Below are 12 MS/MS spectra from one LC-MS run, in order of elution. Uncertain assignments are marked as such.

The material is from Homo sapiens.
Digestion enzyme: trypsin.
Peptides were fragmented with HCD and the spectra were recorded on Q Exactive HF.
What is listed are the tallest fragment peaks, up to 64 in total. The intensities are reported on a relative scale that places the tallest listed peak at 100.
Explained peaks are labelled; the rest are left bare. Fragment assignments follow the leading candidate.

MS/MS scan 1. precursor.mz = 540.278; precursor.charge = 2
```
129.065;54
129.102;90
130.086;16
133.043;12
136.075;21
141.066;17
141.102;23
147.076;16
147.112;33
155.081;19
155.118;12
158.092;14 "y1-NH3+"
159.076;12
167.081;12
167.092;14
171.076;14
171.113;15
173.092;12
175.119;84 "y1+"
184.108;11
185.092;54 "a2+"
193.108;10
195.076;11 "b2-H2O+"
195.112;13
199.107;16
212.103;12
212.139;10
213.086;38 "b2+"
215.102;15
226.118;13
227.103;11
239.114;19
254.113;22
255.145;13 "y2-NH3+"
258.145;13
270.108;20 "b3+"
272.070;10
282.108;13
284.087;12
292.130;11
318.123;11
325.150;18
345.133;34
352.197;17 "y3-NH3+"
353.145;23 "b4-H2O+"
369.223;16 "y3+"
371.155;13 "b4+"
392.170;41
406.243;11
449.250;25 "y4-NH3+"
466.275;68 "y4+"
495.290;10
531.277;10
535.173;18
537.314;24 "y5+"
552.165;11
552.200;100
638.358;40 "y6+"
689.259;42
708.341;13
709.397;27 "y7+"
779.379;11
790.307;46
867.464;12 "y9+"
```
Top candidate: [Delta:H(2)C(2)]-ADGTATAPPPR (85%)
Order not fixed by the main ion series: A1-D2

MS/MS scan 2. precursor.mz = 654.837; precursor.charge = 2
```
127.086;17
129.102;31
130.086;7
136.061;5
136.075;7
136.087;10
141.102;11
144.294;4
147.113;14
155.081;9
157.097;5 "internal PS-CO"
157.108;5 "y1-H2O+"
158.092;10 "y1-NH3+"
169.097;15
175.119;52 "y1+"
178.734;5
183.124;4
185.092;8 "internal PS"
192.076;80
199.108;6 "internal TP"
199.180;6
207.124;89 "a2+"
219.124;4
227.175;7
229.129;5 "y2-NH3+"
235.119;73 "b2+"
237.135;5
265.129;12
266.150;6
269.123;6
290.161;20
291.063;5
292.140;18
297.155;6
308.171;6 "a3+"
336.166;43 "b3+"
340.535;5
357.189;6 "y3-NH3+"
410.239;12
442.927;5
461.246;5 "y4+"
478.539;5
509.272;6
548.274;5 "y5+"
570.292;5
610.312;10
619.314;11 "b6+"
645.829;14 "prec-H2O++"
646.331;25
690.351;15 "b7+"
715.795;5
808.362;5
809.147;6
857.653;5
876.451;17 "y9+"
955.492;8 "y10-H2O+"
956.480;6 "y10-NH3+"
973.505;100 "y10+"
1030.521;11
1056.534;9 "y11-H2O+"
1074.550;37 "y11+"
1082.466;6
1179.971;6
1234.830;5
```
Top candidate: [Delta:H(2)C(2)]-AHTPSVAASSQAR (85%)
Order not fixed by the main ion series: A1-H2, S5-V6, S10-A12

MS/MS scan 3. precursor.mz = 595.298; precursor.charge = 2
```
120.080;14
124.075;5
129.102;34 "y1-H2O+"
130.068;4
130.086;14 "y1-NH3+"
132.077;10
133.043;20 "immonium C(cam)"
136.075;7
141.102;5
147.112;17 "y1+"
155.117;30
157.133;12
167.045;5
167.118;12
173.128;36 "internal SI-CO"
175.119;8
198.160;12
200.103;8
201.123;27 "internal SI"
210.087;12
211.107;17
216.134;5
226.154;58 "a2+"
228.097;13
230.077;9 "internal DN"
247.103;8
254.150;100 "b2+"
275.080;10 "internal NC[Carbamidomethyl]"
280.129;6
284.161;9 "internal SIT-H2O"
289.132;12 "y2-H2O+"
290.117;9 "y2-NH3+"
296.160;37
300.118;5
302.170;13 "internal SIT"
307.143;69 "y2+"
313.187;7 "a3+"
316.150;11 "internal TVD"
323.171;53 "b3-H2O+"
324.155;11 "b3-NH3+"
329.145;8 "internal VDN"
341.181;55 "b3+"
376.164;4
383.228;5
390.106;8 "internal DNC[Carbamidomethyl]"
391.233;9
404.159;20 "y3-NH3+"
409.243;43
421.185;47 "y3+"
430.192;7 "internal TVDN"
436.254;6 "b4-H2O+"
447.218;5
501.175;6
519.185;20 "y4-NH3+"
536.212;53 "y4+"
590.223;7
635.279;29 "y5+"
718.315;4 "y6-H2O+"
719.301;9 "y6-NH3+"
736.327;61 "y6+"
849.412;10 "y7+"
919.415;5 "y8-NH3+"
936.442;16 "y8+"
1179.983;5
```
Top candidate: [Delta:H(2)C(2)]-INSITVDNC[Carbamidomethyl]K (90%)
Order not fixed by the main ion series: I1-N2

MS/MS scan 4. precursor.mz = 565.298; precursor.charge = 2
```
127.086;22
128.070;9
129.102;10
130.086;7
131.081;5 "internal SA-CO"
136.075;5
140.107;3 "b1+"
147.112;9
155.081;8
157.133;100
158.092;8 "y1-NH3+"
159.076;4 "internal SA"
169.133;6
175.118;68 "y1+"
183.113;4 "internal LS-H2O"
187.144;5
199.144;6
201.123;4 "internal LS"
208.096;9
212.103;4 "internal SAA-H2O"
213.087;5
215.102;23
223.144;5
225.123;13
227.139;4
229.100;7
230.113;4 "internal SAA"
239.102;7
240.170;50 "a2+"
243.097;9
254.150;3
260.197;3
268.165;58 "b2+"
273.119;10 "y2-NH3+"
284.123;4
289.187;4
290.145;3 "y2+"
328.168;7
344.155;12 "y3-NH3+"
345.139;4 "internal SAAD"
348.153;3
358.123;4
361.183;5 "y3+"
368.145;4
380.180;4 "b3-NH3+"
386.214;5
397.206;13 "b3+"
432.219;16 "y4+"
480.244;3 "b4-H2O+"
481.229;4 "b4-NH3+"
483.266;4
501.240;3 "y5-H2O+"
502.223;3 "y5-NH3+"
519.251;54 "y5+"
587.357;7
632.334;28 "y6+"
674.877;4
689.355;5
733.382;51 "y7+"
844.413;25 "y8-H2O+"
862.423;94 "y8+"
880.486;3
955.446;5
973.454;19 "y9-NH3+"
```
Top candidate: [Delta:H(2)C(2)]-LQETLSAADR (90%)
Order not fixed by the main ion series: none

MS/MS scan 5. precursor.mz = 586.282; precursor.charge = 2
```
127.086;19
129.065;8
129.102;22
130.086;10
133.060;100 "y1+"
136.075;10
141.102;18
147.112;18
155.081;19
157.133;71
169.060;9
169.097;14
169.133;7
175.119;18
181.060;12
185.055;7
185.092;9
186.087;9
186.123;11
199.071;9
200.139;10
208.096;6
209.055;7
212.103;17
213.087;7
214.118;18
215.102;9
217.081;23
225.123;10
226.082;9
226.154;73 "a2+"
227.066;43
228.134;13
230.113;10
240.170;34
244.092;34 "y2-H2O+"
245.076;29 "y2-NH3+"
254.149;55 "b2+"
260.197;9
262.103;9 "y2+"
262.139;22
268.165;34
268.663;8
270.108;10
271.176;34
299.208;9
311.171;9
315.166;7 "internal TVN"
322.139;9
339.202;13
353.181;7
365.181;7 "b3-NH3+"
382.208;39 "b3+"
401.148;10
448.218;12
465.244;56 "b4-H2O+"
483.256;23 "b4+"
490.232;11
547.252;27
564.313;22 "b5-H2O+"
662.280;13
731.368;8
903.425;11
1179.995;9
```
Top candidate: [Delta:H(2)C(2)]-NLQTVNVDEN (90%)
Order not fixed by the main ion series: N1-L2, V5-D8

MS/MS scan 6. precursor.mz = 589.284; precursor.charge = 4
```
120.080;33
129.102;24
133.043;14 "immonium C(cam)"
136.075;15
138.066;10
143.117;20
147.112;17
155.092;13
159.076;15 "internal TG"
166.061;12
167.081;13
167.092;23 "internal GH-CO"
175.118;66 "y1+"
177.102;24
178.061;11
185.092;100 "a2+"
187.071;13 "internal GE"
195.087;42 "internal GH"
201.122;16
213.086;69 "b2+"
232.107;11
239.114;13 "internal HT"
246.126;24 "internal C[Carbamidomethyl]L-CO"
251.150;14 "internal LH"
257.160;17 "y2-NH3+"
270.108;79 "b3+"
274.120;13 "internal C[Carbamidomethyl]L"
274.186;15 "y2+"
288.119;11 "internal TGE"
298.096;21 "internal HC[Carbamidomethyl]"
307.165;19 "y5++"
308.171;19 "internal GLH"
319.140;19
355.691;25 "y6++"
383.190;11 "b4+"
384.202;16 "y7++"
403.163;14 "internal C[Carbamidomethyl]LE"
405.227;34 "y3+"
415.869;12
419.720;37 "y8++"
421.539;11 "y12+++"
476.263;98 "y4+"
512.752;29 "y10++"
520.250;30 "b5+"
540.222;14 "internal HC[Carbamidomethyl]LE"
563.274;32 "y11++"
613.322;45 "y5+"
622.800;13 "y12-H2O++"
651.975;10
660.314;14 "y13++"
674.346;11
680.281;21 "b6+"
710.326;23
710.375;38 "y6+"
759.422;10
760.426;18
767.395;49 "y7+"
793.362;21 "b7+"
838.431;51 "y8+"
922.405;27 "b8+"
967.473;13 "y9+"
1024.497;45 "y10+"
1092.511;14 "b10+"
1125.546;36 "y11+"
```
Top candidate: [Delta:H(2)C(2)]-DAGLHC[Carbamidomethyl]LELGHTGEAGPHAMVR (90%)
Order not fixed by the main ion series: D1-A2

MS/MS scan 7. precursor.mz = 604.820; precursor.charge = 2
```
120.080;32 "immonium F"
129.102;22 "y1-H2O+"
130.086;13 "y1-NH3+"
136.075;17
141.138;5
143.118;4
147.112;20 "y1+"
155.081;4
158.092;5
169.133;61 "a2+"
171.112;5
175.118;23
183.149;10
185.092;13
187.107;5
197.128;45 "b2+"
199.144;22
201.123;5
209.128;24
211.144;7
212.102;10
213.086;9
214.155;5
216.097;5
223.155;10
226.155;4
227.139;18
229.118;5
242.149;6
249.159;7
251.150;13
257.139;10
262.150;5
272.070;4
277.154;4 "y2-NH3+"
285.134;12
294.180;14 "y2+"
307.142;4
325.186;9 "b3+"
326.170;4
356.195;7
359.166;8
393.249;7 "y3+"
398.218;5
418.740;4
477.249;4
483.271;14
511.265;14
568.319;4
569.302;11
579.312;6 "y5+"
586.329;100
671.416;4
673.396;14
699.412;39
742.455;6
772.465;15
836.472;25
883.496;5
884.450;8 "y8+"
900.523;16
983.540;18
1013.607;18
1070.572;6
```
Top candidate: [Delta:H(2)C(2)]-IGQGTFGEVFK (85%)
Order not fixed by the main ion series: I1-G2, G4-F6, G7-E8

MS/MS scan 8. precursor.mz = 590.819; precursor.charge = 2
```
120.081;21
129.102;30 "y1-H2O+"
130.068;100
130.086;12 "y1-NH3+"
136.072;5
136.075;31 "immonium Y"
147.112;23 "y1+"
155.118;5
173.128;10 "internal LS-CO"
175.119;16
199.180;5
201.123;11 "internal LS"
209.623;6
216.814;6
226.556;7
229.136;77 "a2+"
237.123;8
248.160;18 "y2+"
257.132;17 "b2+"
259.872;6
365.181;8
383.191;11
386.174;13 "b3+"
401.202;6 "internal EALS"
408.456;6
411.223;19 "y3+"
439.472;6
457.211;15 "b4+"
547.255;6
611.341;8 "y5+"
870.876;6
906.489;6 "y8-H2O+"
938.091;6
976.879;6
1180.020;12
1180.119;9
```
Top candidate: [Delta:H(2)C(2)]-VMEALSLYTK (90%)
Order not fixed by the main ion series: V1-M2, S6-L7

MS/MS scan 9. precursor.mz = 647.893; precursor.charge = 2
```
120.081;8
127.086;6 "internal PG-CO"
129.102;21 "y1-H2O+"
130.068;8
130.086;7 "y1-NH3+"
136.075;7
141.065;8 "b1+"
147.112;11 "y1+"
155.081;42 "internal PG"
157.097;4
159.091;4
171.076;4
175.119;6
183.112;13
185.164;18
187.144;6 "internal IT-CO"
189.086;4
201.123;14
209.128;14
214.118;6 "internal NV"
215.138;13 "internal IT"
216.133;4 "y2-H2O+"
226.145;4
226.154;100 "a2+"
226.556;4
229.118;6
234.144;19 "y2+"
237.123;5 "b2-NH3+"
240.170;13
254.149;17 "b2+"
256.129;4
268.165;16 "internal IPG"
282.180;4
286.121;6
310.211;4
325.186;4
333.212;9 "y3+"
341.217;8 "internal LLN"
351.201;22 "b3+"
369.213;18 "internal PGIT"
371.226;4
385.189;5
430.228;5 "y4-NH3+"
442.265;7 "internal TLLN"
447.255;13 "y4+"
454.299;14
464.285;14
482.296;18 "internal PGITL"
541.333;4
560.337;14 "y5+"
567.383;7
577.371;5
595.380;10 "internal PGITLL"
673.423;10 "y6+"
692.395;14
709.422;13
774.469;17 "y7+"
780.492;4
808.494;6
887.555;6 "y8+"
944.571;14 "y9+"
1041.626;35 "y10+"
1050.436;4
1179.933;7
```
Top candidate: [Delta:H(2)C(2)]-NIPGITLLNVSK (85%)
Order not fixed by the main ion series: none

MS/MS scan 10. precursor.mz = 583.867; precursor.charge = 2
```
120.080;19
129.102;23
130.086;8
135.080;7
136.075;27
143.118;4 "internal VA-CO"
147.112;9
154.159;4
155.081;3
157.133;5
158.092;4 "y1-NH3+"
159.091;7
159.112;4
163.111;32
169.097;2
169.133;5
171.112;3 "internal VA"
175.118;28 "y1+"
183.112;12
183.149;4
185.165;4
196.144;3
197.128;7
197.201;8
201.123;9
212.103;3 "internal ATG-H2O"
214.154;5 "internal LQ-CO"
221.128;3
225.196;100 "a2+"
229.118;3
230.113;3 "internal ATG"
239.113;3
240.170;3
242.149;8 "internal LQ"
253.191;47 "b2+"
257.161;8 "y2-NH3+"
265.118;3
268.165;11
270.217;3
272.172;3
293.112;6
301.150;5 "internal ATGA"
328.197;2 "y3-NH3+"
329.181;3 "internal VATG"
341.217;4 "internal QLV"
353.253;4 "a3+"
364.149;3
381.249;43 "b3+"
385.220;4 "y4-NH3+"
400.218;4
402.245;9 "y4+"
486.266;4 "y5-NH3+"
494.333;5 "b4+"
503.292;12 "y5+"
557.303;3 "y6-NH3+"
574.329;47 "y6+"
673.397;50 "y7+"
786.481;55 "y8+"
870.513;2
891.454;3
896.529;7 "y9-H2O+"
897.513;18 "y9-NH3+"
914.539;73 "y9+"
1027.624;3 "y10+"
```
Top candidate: [Delta:H(2)C(2)]-ILQLVATGAVR (85%)
Order not fixed by the main ion series: G8-V10

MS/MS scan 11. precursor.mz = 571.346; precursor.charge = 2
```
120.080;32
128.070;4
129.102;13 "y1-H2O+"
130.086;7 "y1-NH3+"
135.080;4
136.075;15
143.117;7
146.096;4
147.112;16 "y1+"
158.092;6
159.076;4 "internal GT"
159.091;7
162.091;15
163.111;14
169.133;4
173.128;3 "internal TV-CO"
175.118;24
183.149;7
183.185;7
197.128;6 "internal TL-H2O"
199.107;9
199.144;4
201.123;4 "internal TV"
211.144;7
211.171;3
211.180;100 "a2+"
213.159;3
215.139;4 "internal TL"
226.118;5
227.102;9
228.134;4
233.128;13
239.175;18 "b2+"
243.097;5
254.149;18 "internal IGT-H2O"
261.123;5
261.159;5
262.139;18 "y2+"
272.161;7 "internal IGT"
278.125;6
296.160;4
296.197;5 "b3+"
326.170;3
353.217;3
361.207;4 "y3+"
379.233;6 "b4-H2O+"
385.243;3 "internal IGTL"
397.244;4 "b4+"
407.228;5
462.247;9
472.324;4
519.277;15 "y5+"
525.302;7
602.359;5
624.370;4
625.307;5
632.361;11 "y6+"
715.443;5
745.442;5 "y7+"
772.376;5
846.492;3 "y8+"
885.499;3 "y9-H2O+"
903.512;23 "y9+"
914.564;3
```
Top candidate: [Delta:H(2)C(2)]-VIGTLLGTVDK (75%)

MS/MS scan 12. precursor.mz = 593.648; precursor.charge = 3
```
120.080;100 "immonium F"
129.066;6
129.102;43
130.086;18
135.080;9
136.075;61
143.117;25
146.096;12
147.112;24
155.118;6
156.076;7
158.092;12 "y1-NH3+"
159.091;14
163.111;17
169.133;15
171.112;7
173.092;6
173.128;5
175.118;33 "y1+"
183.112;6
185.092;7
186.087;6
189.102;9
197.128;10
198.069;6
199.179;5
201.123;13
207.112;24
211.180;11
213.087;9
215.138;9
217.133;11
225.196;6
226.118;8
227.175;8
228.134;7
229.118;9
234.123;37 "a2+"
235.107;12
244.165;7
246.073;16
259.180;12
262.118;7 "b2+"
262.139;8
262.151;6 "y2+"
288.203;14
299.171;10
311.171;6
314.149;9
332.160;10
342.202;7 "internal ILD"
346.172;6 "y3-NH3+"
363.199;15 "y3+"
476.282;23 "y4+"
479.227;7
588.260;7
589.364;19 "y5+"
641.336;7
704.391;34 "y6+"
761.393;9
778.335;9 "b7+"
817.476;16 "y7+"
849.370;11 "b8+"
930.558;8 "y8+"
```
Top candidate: [Carbamidomethyl]-GFGSDKEAILDIITSR (70%)